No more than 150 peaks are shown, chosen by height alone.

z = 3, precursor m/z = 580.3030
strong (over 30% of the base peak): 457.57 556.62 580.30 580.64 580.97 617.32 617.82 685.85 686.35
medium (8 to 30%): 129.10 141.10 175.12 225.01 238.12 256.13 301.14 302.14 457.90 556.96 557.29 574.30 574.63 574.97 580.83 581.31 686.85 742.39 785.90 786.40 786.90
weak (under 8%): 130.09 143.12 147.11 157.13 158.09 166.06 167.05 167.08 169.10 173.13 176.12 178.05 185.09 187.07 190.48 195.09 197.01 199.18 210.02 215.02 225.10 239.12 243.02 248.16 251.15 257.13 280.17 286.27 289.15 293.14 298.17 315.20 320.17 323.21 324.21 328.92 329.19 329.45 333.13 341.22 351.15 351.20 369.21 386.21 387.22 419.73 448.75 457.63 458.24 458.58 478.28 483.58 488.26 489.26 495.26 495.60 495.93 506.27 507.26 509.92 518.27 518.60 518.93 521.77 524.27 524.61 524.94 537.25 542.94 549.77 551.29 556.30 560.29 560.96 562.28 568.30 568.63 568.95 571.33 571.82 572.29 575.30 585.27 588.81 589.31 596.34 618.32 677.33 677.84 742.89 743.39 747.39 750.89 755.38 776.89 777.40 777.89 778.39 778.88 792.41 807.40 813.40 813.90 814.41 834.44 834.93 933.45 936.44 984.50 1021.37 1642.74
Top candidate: APSIHGGSGGRGVSVSSAR
Confidence: firm, 98%
Other contenders: none
Formula: C70H119N27O25
Intensity explained: 73%
Backbone bonds with an ion: 8 of 18
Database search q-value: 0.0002
Protein: Keratin, type I cytoskeletal 19 (KRT19, P08727)
Species: Homo sapiens
Fragment ions: 141.10 is a2+, 158.09 is y1-NH3+, 167.08 is int(PS-H2O), 169.10 is b2+, 175.12 is y1+, 176.12 is y1+ isotope, 185.09 is int(PS), 195.09 is int(HG), 238.12 is b3-H2O+, 239.12 is b3-H2O+ isotope, 251.15 is int(IH), 256.13 is b3+, 257.13 is b3+ isotope, 280.17 is int(PSI-H2O), 298.17 is int(PSI), 341.22 is a4+, 351.20 is b4-H2O+, 369.21 is b4+, 478.28 is a5+, 488.26 is b5-H2O+, 489.26 is b5-H2O+ isotope, 495.26 is y16+++, 506.27 is b5+, 524.27 is y17+++, 524.61 is y17+++ isotope, 524.94 is y17+++ 2nd isotope, 551.29 is y12-H2O++, 556.62 is y18+++, 556.96 is y18+++ isotope, 557.29 is y18+++ 2nd isotope, 560.29 is y12++, 574.30 is parent-H2O+++, 574.63 is parent-H2O+++ isotope, 574.97 is parent-H2O+++ 2nd isotope, 575.30 is parent-H2O+++ 3rd isotope, 580.30 is parent+++, 580.64 is parent+++ isotope, 580.97 is parent+++ 2nd isotope, 581.31 is parent+++ 3rd isotope, 588.81 is y13++, 589.31 is y13++ isotope, 617.32 is y14++, 617.82 is y14++ isotope, 618.32 is y14++ 2nd isotope, 677.33 is y15-NH3++, 677.84 is y15-NH3++ isotope, 685.85 is y15++, 686.35 is y15++ isotope, 686.85 is y15++ 2nd isotope, 742.39 is y16++, 742.89 is y16++ isotope, 743.39 is y16++ 2nd isotope, 776.89 is y17-H2O++, 777.40 is y17-H2O++ isotope, 785.90 is y17++, 786.40 is y17++ isotope, 786.90 is y17++ 2nd isotope

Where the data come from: Organisms in this study: Homo sapiens and Mus musculus. The proteins had been digested by trypsin. Source instrument: Q Exactive.